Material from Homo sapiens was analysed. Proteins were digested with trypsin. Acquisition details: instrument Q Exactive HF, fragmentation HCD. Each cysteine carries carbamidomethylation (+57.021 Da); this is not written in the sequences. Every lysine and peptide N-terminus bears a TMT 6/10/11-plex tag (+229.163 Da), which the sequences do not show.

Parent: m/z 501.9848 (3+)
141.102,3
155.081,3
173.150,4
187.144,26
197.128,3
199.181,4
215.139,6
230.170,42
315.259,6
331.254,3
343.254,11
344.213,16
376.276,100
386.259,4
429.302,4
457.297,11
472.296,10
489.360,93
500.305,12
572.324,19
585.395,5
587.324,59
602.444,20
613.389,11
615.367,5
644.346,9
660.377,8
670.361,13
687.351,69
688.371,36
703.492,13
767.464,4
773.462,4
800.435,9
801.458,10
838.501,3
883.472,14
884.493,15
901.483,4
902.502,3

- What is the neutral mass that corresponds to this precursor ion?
  It is 1502.933 Da, since (m/z − 1.00728) × 3 gives that value.

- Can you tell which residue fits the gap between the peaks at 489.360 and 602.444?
  A difference of 113.084 is observed; it matches leucine or isoleucine (L/I), residue mass 113.084.

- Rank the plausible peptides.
  * LEDTITLIK, 99%

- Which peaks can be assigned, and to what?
  187.144 -> int. TI-CO, 197.128 -> int. TI-H2O, 215.139 -> int. TI, 230.170 -> intact tag, 315.259 -> a1, 343.254 -> b1, 376.276 -> y1, 472.296 -> b2, 489.360 -> y2, 587.324 -> b3, 602.444 -> y3, 660.377 -> a4, 670.361 -> b4-H2O, 688.371 -> b4, 703.492 -> y4, 773.462 -> a5, 801.458 -> b5, 884.493 -> b6-H2O, 902.502 -> b6

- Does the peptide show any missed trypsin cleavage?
  The peptide contains none.

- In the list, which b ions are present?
  b1, b2, b3, b4, b5 and b6.

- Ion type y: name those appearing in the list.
  y1, y2, y3 and y4.